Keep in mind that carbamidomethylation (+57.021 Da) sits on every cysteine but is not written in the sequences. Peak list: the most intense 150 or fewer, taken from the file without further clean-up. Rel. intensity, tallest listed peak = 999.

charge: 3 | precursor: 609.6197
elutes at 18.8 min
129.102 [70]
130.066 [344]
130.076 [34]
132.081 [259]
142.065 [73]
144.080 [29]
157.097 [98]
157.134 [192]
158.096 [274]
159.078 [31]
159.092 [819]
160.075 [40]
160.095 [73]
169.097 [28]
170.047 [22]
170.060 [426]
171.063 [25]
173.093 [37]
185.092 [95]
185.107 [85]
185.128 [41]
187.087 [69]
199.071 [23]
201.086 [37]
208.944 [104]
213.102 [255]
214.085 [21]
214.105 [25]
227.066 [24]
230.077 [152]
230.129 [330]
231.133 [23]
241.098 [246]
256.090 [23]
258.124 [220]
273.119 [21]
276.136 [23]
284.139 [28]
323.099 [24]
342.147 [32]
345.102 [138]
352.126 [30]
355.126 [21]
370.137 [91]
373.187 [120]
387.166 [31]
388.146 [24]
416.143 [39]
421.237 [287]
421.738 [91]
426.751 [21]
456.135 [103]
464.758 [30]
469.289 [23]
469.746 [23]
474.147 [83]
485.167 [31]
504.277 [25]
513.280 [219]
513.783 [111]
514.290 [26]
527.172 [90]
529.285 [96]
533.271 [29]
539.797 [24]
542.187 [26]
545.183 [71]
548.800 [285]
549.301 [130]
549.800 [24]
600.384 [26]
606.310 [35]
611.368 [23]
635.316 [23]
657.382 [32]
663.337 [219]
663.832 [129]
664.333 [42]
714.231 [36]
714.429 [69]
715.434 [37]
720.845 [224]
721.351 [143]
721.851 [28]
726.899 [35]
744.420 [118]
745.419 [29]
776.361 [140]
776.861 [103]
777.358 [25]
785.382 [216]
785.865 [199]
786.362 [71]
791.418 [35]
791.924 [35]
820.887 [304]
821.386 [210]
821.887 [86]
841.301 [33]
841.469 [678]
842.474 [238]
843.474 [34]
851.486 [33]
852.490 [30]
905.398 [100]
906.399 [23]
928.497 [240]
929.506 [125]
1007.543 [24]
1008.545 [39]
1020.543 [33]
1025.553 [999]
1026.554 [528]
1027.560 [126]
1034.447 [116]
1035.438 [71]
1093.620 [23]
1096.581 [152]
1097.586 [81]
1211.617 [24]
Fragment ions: 276.136 [y2 +WA], 373.187 [y3 +P], 529.285 [y4 +R], 657.382 [y5 +K], 744.420 [y6 +S], 841.469 [y7 +P], 421.237 [y7^2], 928.497 [y8 +S], 464.758 [y8^2], 1025.553 [y9 +P], 513.280 [y9^2], 1096.581 [y10 +A], 548.800 [y10^2], 1211.617 [y11 +D], 606.310 [y11^2], 663.337 [y13^2 +GG], 720.845 [y14^2 +D], 820.887 [y16^2 +AE], 258.124 [b2 +WA], 387.166 [b3 +E], 776.361 [b15^2], 1007.543 [y9-H2O], 504.277 [y9-H2O^2], 539.797 [y10-H2O^2], 230.129 [a2], 157.097 [internal-PS-CO], 169.097 [internal-AP], 173.093 [internal-AE-CO], 185.092 [internal-PS], 201.086 [internal-AE], 230.077 [internal-DGG], 284.139 [internal-PW], 345.102 [internal-DGGD], 469.289 [internal-PSKR], 159.092 [imm. W], 160.095 [imm. W 13C], 231.133 [a2 13C], 421.738 [y7^2 13C], 513.783 [y9^2 13C], 549.301 [y10^2 13C], 549.800 [y10^2 13C2], 721.351 [y14^2 13C], 721.851 [y14^2 13C2], 745.419 [y6 13C], 776.861 [b15^2 13C], 777.358 [b15^2 13C2], 821.386 [y16^2 13C], 821.887 [y16^2 13C2], 842.474 [y7 13C], 843.474 [y7 13C2], 929.506 [y8 13C], 1026.554 [y9 13C], 1027.560 [y9 13C2], 1097.586 [y10 13C]
Top candidate: WAEDGGDAPSPSKRPWA
Match probability: 99%
PTMs: none
Elemental formula: C81H115N23O26
Matched intensity: 63%
Cleavages seen: 14 of 16
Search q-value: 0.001
From protein: Prolyl hydroxylase EGLN2 (EGLN2, Q96KS0)
Position in protein: 121-137
Observed mass: 1825.837 Da
Cleavage: one end was not made by the enzyme

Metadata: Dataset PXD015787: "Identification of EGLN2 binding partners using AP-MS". The sample under study is from Homo sapiens. The study seeks substrates of the prolyl hydroxylase EglN2 in triple negative breast cancer by trapping enzyme-substrate complexes with DMOG (plus hypoxia) treatment. GST-control or GST-EglN2 pull-downs from HIF-1α-depleted breast cancer cells, under normoxia or hypoxia + DMOG, were analysed by LC-MS/MS to find binding partners. Conditions of this sample: material: cell lysate GST pull-down; extract: GST affinity purification, tryptic peptides. Protease used: trypsin. Acquired on Q Exactive with HCD.